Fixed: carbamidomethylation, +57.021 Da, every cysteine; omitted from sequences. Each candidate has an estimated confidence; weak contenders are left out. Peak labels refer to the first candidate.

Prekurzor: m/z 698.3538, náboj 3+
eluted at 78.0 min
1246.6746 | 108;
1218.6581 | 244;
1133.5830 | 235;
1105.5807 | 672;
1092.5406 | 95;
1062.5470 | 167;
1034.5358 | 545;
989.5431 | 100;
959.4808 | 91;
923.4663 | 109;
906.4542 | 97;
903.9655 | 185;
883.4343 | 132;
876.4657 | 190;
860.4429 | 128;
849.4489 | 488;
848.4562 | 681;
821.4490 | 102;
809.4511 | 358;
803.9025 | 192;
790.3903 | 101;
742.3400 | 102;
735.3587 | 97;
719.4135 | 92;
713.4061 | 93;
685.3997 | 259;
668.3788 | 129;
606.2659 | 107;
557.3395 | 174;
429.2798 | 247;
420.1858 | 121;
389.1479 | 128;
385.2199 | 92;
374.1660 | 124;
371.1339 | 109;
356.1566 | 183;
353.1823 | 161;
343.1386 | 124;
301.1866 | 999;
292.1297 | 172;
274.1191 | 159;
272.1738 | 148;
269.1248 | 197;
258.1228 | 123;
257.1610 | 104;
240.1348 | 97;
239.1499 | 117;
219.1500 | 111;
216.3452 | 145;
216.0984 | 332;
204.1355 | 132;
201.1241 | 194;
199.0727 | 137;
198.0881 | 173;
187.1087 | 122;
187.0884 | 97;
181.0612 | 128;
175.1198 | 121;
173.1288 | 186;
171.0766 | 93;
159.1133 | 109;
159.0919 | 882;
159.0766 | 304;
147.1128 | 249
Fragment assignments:
m/z 147.1128: y1
m/z 159.0766: b2
m/z 159.0919: imm. W
m/z 173.1288: internal SI-CO
m/z 187.1087: y2-NH3
m/z 198.0881: internal SQ-H2O
m/z 201.1241: internal SI
m/z 204.1355: y2
m/z 216.0984: internal SQ
m/z 257.1610: internal QK
m/z 258.1228: internal AW
m/z 269.1248: b3-H2O
m/z 292.1297: internal YQ
m/z 301.1866: y3
m/z 356.1566: b4-H2O
m/z 371.1339: internal SS(fo)W-H2O
m/z 374.1660: b4
m/z 385.2199: internal QQK
m/z 389.1479: internal SS(fo)W
m/z 420.1858: internal YQQ
m/z 429.2798: y4
m/z 557.3395: y5
m/z 606.2659: internal WYQQ
m/z 668.3788: y6-NH3
m/z 685.3997: y6
m/z 803.9025: y13^2+
m/z 848.4562: y7
m/z 860.4429: y14^2+
m/z 903.9655: y15^2+
m/z 959.4808: y16-NH3^2+
m/z 1034.5358: y8
m/z 1105.5807: y9
m/z 1218.6581: y10
Hits:
#1 ASQSISS(fo)WLAWYQQKPGK | tentative
#2 ASQSIS(fo)SWLAWYQQKPGK | tentative
Too few site-determining ions to place the modification firmly.

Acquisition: The sample analysed here came from Homo sapiens. Protease for the digest: trypsin. Measurements were performed with Q Exactive HF as the instrument.